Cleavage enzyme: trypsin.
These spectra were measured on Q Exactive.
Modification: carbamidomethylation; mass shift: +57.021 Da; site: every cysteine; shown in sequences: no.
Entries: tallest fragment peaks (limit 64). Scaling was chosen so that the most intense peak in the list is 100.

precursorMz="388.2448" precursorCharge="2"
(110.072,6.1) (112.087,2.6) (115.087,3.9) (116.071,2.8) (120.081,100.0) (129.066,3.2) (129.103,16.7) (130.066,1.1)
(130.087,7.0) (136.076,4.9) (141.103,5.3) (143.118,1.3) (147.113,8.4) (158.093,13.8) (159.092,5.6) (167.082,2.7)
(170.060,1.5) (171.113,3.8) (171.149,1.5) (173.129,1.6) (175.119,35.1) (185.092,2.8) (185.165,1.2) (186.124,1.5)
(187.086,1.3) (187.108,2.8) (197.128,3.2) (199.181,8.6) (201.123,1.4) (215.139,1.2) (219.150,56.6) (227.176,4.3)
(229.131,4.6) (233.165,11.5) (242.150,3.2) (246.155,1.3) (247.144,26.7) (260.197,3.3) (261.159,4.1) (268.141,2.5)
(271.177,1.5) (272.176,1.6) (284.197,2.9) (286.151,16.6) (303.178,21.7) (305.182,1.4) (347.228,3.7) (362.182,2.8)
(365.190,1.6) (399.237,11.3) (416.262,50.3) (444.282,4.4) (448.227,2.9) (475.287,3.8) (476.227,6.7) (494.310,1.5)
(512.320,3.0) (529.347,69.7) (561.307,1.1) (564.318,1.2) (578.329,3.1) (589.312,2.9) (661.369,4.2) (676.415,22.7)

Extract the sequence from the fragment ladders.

The precursor sits at m/z 388.2448 with charge 2+, so the neutral mass is 774.475 Da.

y series, reading in from the C-terminus, initial value water plus a proton (19.018):
y1 175.119: +156.101 = R
y2 246.155: +71.036 = A
y3 303.178: +57.023 = G
y4 416.262: +113.084 = L/I
y5 529.347: +113.085 = L/I
y6 676.415: +147.068 = F
Subtracting the last y ion from MH+: 99.07 = V

The spectrum is assigned to VFILGAR, calculated mass 774.475 Da. Note that the steps do not separate L from I.

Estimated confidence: 99%
Ion assignments: immonium R-NH3 = 112.087, immonium F = 120.081, internal-GA = 129.066, internal-LG-CO = 143.118, y1-NH3 = 158.093, internal-LG = 171.113, y1 = 175.119, internal-IL-CO = 199.181, a2 = 219.150, internal-IL = 227.176, b2-H2O = 229.131, internal-FI-CO = 233.165, internal-LGA = 242.150, y2 = 246.155, b2 = 247.144, internal-FI = 261.159, internal-ILG = 284.197, y3-NH3 = 286.151, y3 = 303.178, y4-NH3 = 399.237, y4 = 416.262, b5-H2O = 512.320, y5 = 529.347, y6 = 676.415